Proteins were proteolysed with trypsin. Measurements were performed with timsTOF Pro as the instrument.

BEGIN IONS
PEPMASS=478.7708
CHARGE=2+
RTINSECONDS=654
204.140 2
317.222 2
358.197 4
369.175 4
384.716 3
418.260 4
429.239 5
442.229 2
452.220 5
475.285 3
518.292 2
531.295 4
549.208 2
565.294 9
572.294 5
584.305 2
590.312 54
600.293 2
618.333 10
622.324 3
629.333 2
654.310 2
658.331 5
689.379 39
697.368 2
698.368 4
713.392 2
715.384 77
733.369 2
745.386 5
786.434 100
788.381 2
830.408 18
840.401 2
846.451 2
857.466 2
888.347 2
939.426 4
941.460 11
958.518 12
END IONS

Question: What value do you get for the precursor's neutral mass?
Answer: First m/z − 1.00728, then × 2: 955.527 Da.

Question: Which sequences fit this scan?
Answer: VAPVDGTIGK
Assignment confidence: 99%

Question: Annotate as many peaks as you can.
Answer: y8 (786.434), y6 (590.312), y7 (689.379), y9++ (429.239), y6-H2O (572.294), y4 (418.260), internal PVDG (369.175), y8-H2O++ (384.716), b7-H2O (622.324), y5 (475.285), y9 (857.466), y3 (317.222)

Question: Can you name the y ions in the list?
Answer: y3, y4, y5, y6, y7, y8 and y9.